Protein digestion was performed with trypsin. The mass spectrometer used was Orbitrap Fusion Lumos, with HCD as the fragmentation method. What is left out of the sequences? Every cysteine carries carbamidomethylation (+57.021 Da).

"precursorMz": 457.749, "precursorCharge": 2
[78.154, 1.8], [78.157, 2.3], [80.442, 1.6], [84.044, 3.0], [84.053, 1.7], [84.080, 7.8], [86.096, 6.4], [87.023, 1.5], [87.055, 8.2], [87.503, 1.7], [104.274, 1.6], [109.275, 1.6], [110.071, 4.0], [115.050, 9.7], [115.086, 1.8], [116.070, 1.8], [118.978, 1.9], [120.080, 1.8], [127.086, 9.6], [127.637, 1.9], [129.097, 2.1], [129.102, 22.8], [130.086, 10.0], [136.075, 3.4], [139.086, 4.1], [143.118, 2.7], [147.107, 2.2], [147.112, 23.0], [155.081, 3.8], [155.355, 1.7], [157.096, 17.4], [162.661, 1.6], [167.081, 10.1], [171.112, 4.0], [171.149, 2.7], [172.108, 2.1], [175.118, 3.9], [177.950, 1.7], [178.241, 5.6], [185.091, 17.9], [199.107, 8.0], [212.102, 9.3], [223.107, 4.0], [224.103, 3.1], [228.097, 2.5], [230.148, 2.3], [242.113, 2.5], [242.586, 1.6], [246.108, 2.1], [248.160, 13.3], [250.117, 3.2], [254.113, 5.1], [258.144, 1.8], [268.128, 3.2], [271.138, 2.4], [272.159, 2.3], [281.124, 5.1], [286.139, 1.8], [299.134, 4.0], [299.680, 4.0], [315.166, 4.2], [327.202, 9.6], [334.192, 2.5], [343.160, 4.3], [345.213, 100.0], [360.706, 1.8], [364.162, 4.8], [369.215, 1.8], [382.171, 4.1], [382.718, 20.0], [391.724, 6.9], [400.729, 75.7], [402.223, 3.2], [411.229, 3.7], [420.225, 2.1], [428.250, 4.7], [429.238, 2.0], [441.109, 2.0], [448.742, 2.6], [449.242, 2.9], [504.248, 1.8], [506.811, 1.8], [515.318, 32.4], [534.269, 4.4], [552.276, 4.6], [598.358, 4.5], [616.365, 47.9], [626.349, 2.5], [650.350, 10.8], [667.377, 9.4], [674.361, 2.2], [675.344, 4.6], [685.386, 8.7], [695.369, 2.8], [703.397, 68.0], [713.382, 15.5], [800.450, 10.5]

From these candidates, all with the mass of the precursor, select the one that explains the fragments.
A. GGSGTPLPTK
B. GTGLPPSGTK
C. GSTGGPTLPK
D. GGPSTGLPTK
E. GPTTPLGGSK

Which one? D, GGPSTGLPTK. Totals of matched b and y ions: 7 for A, 3 for B, 3 for C, 12 for D and 3 for E.

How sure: very high
Fragment assignments: 84.080: imm(K-NH3), 86.096: imm(L/I), 87.055: a2, 115.050: b2, 127.086: int(GP-CO), 129.102: y1-H2O, 130.086: y1-NH3, 143.118: int(GL-CO), 147.112: y1, 155.081: int(GP), 157.096: int(PS-CO), 167.081: int(PS-H2O), 171.112: int(GL), 185.091: int(PS), 199.107: int(PT), 212.102: b3, 224.103: int(GPS-H2O), 228.097: int(STG-H2O), 230.148: y2-H2O, 242.113: int(GPS), 246.108: int(STG), 248.160: y2, 268.128: int(PST-H2O), 271.138: a4, 272.159: int(TGL), 281.124: b4-H2O, 286.139: int(PST), 299.134: b4, 299.680: y6-H2O++, 327.202: y3-H2O, 343.160: int(GPST), 345.213: y3, 369.215: int(TGLP), 382.171: b5-H2O, 391.724: y8-H2O++, 400.729: y8++, 429.238: y9++, 448.742: parent-H2O++, 449.242: parent-H2O++ isotope, 515.318: y5, 552.276: b7-H2O, 598.358: y6-H2O, 616.365: y6, 685.386: y7-H2O, 703.397: y7, 800.450: y8